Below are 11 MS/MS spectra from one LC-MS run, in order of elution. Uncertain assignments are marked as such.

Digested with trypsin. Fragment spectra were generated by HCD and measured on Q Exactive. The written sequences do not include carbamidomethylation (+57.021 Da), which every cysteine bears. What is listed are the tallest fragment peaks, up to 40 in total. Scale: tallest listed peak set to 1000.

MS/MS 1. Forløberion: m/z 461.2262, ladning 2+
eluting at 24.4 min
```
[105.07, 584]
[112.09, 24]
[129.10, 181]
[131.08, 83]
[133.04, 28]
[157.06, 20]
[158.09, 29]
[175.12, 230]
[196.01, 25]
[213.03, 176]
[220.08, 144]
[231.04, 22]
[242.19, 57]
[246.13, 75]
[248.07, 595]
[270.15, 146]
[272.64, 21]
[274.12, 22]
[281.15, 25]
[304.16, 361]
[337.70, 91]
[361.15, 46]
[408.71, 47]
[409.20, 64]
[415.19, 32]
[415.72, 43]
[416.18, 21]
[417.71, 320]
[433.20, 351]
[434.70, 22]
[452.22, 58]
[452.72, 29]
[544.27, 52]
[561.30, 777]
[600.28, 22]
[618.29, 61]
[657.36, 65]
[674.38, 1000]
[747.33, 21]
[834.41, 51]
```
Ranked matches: {"SCLKEER": "moderate, 70%"}
What each peak is: 674.38 is y_5, 561.30 is y_4, 248.07 is b_2, 304.16 is y_2, 433.20 is y_3, 417.71 is y_6++, 175.12 is y_1, 220.08 is a_2, 337.70 is y_5++, 246.13 is internal CL-CO, 657.36 is y_5-NH3, 409.20 is y_6-NH3++, 618.29 is b_5, 452.22 is precursor-H2O++, 242.19 is internal LK, 544.27 is y_4-NH3, 834.41 is y_6, 408.71 is y_6-H2O++, 361.15 is b_3, 415.19 is y_3-H2O, 452.72 is precursor-NH3++, 158.09 is y_1-NH3, 133.04 is immonium C(cam), 281.15 is y_4++, 112.09 is immonium R-NH3, 600.28 is b_5-H2O, 274.12 is internal CL, 272.64 is y_4-NH3++, 747.33 is b_6, 416.18 is y_3-NH3

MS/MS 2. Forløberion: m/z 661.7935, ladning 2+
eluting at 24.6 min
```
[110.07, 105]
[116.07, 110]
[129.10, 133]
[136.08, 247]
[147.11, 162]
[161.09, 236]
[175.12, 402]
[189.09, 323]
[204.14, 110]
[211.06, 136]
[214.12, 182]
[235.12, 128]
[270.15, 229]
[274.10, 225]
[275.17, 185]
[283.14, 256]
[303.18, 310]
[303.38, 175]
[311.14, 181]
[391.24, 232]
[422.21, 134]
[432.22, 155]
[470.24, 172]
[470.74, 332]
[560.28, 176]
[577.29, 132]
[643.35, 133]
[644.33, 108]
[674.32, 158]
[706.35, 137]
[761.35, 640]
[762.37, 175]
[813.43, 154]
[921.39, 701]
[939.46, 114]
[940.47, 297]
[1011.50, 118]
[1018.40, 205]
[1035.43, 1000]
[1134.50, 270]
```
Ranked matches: {"TSVNCSNQEQR": "very high, 99%"}
Calculated mass: 1321.5681 Da | Precursor mass error: +3.3 ppm | Explained intensity: 53%
What each peak is: 1035.43 is y_8, 921.39 is y_7, 761.35 is y_6, 175.12 is y_1, 189.09 is b_2, 303.18 is y_2, 1134.50 is y_9, 161.09 is a_2, 270.15 is b_3-H2O, 1018.40 is y_8-NH3, 214.12 is internal VN, 560.28 is y_4, 674.32 is y_5, 432.22 is y_3

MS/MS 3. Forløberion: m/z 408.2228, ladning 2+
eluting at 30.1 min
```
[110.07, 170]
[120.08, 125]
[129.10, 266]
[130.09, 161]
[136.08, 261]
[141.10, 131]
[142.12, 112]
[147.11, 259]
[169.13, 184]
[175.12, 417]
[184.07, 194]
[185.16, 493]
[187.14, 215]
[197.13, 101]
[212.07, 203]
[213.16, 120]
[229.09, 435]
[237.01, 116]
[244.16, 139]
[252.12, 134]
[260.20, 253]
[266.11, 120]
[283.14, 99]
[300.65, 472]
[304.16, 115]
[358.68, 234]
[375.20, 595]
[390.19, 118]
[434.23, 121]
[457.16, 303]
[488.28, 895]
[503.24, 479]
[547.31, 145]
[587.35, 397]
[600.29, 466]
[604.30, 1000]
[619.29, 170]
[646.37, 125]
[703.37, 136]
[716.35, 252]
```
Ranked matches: {"NNVLAER": "very high, 99%"}
Calculated mass: 814.4297 Da | Precursor mass error: +1.6 ppm | Explained intensity: 28%
What each peak is: 488.28 is y_4, 375.20 is y_3, 229.09 is b_2, 175.12 is y_1, 587.35 is y_5, 212.07 is b_2-NH3, 304.16 is y_2

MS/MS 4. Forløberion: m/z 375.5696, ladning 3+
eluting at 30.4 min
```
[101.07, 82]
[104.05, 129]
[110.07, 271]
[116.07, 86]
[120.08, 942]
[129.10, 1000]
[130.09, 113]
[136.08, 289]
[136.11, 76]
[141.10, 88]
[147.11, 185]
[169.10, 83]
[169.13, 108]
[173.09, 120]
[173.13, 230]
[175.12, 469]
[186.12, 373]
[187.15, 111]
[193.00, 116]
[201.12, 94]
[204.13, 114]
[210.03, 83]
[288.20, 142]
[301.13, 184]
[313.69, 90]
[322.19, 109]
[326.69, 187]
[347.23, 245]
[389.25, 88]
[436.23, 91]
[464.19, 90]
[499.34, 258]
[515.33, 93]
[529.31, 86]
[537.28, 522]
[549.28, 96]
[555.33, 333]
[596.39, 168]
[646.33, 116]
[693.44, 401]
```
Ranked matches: {"FGVKPPPVKR": "high, 90%"}
Calculated mass: 1123.6866 Da | Precursor mass error: +0.3 ppm | Explained intensity: 31%
What each peak is: 120.08 is immonium F, 175.12 is y_1, 693.44 is y_6, 499.34 is y_4, 347.23 is y_6++, 596.39 is y_5, 313.69 is b_6++, 529.31 is b_5

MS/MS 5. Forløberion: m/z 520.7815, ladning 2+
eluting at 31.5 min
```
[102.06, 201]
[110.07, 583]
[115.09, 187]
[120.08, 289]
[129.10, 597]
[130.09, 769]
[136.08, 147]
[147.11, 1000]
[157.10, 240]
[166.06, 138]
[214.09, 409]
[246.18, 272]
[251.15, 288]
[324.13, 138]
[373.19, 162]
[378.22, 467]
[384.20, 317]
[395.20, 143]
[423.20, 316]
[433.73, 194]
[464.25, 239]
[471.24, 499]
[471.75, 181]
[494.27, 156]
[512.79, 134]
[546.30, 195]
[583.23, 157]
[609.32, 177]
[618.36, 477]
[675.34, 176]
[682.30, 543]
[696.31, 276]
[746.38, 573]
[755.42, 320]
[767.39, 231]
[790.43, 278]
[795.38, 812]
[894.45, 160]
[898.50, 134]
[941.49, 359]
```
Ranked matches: {"VGEHVCLVK": "very high, 98%"}
Calculated mass: 1039.5485 Da | Precursor mass error: -0.0 ppm | Explained intensity: 62%
What each peak is: 147.11 is y_1, 795.38 is b_7, 130.09 is y_1-NH3, 129.10 is a_2, 110.07 is immonium H, 682.30 is b_6, 618.36 is y_5, 378.22 is y_6++, 941.49 is y_8, 755.42 is y_6, 423.20 is b_4, 246.18 is y_2, 157.10 is b_2, 767.39 is a_7, 102.06 is immonium E, 433.73 is y_7-H2O++, 373.19 is internal VCL, 894.45 is b_8, 395.20 is a_4, 324.13 is internal GEH

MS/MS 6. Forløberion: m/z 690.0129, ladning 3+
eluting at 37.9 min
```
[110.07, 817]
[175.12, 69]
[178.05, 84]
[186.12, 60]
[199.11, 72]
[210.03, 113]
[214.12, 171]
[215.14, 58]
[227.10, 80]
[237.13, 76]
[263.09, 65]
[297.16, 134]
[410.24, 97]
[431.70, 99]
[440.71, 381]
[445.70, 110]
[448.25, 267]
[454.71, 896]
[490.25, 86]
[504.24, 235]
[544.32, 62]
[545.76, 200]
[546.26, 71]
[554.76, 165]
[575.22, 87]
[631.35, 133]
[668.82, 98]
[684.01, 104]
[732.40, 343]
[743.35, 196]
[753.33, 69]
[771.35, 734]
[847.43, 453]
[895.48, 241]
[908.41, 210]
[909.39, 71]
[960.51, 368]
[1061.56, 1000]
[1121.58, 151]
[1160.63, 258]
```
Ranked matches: {"ECREPVHVTLDTSLQGAR": "very high, 99%"}
Calculated mass: 2067.0167 Da | Precursor mass error: +0.1 ppm | Explained intensity: 78%
What each peak is: 1061.56 is y_10, 454.71 is b_7++, 110.07 is immonium H, 771.35 is b_6, 847.43 is y_8, 960.51 is y_9, 732.40 is y_7, 1160.63 is y_11, 504.24 is b_8++, 908.41 is b_7, 545.76 is b_9-H2O++, 743.35 is a_6, 554.76 is b_9++, 631.35 is y_6, 445.70 is b_7-H2O++, 684.01 is precursor-H2O+++, 668.82 is b_11++, 575.22 is b_4, 227.10 is internal EP, 237.13 is internal VH, 199.11 is internal EP-CO, 546.26 is b_9-NH3++, 753.33 is b_6-H2O, 175.12 is y_1, 544.32 is y_5, 215.14 is internal TL

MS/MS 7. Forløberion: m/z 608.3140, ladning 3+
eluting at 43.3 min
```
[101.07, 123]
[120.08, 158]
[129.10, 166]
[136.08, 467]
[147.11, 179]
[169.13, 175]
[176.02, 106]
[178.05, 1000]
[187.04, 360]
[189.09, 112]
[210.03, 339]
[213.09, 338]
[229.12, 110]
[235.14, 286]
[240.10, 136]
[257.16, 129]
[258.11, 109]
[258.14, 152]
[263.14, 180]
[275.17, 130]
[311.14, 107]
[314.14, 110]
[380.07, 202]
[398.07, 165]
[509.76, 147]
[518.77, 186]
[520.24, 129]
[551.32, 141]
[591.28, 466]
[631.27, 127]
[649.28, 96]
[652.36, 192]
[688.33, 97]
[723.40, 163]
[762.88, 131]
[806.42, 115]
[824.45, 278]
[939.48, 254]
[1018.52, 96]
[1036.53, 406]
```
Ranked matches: {"YVEQAPVPDTATYIQK": "very high, 99%"}
Calculated mass: 1821.9149 Da | Precursor mass error: +2.9 ppm | Explained intensity: 63%
What each peak is: 136.08 is immonium Y, 591.28 is b_5, 1036.53 is y_9, 213.09 is internal PD, 235.14 is a_2, 824.45 is y_7, 939.48 is y_8, 652.36 is y_5, 518.77 is y_9++, 263.14 is b_2, 147.11 is y_1, 129.10 is y_1-H2O, 723.40 is y_6, 258.14 is y_2-NH3, 509.76 is y_9-H2O++, 551.32 is y_4, 240.10 is internal EQ-H2O, 275.17 is y_2, 257.16 is y_2-H2O, 520.24 is b_4, 101.07 is immonium Q, 314.14 is internal PDT, 229.12 is internal VE, 258.11 is internal EQ, 688.33 is b_6, 1018.52 is y_9-H2O, 649.28 is internal PDTATY

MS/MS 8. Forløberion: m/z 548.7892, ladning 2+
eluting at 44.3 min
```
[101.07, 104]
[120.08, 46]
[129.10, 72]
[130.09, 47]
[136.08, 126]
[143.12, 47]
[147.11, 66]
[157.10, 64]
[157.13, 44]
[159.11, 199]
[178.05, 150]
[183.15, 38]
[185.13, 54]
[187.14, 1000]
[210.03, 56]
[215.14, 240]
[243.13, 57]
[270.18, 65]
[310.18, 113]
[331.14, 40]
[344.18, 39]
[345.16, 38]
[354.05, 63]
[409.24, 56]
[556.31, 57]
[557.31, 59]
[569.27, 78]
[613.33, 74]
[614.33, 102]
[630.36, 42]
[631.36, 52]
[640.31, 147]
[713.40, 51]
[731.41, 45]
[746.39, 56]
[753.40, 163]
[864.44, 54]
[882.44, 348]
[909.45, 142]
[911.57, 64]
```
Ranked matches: {"TLELACVYK": "very high, 99%"}
Calculated mass: 1095.5634 Da | Precursor mass error: +0.4 ppm | Explained intensity: 63%
What each peak is: 187.14 is a_2, 882.44 is y_7, 215.14 is b_2, 753.40 is y_6, 640.31 is y_5, 136.08 is immonium Y, 310.18 is y_2, 569.27 is y_4, 129.10 is y_1-H2O, 147.11 is y_1, 243.13 is internal LE, 409.24 is y_3, 185.13 is internal LA, 130.09 is y_1-NH3, 157.13 is internal LA-CO, 331.14 is internal ACV, 344.18 is b_3, 345.16 is internal LAC

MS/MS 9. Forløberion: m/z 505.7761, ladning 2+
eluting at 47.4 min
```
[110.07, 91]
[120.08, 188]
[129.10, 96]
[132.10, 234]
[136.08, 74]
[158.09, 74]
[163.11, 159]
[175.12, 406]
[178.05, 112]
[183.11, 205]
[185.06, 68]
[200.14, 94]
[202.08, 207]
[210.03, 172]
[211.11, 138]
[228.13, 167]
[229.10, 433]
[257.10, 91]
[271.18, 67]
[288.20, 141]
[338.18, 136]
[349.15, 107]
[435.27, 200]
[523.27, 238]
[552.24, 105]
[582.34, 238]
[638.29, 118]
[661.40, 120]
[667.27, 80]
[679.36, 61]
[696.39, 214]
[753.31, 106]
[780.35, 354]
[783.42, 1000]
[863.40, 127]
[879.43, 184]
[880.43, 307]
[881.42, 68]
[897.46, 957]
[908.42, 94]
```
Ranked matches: {"INSNFFLR": "very high, 99%"}
Calculated mass: 1009.5345 Da | Precursor mass error: +3.1 ppm | Explained intensity: 57%
What each peak is: 783.42 is y_6, 897.46 is y_7, 175.12 is y_1, 880.43 is y_7-NH3, 582.34 is y_4, 696.39 is y_5, 202.08 is internal NS, 435.27 is y_3, 120.08 is immonium F, 228.13 is b_2, 288.20 is y_2, 211.11 is b_2-NH3, 349.15 is internal SNF, 200.14 is a_2, 158.09 is y_1-NH3, 271.18 is y_2-NH3, 679.36 is y_5-NH3

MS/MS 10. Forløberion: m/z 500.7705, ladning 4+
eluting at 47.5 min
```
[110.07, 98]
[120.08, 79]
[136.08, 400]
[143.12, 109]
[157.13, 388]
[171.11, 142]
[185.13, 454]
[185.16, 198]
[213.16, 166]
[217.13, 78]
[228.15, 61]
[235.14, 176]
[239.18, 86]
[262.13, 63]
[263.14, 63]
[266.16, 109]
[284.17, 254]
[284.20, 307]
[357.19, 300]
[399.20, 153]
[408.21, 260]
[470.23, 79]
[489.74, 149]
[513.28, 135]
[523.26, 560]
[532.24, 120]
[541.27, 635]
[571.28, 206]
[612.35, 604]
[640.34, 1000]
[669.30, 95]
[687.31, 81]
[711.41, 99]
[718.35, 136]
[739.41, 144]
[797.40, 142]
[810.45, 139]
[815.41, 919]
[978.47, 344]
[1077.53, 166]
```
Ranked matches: {"RAEPSVVAIVYPFTADHK": "very high, 99%"}
Calculated mass: 1999.0527 Da | Precursor mass error: +0.1 ppm | Explained intensity: 97%
What each peak is: 640.34 is b_6, 815.41 is y_7, 541.27 is b_5, 612.35 is a_6, 523.26 is b_5-H2O, 185.13 is internal AI, 136.08 is immonium Y, 157.13 is internal AI-CO, 978.47 is y_8, 284.20 is internal VAI, 357.19 is b_3, 408.21 is y_7++, 284.17 is y_2, 571.28 is y_5, 185.16 is internal IV-CO, 235.14 is internal VY-CO, 1077.53 is y_9, 213.16 is internal IV, 399.20 is y_3, 489.74 is y_8++, 739.41 is b_7, 797.40 is y_7-H2O, 171.11 is internal VA, 810.45 is b_8, 718.35 is y_6, 513.28 is a_5, 532.24 is internal PFTAD, 266.16 is y_2-H2O, 143.12 is internal VA-CO, 711.41 is a_7, 110.07 is immonium H, 669.30 is internal PFTADH, 470.23 is y_4, 120.08 is immonium F, 263.14 is internal VY, 262.13 is b_5-H2O++, 228.15 is b_2

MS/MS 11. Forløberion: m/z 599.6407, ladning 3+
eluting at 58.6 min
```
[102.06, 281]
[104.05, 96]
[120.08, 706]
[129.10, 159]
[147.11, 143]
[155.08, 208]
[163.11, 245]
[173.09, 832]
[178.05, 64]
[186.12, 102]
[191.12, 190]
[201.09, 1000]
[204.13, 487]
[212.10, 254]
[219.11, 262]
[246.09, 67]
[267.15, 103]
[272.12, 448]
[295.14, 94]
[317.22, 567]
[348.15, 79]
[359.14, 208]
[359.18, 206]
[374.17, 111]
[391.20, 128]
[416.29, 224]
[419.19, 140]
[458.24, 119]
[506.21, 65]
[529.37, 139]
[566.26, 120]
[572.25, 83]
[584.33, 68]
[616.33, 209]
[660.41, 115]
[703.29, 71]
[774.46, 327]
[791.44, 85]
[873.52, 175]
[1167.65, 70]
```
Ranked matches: {"AEAFFPNM[Oxidation]VNMLVLGK": "very high, 99%"}
Calculated mass: 1795.9001 Da | Precursor mass error: +0.1 ppm | Explained intensity: 90% | Protein: Protein-arginine deiminase type-4 (PADI4, Q9UM07) | Position in protein: 579-594
What each peak is: 201.09 is b_2, 173.09 is a_2, 120.08 is immonium F, 317.22 is y_3, 204.13 is y_2, 272.12 is b_3, 774.46 is y_7, 102.06 is immonium E, 219.11 is internal AF, 212.10 is internal PN, 416.29 is y_4, 616.33 is y_11++, 359.14 is internal PNM[Oxidation], 359.18 is internal NML, 191.12 is internal AF-CO, 873.52 is y_8, 129.10 is y_1-H2O, 147.11 is y_1, 419.19 is b_4, 529.37 is y_5, 391.20 is a_4, 566.26 is b_5, 458.24 is internal VNML, 660.41 is y_6, 267.15 is internal FF-CO, 186.12 is y_2-H2O, 104.05 is immonium M, 295.14 is internal FF, 348.15 is internal EAF, 703.29 is internal PNM[Oxidation]VNM, 584.33 is y_11-CH4SO++, 246.09 is internal NM, 506.21 is internal FPNM[Oxidation]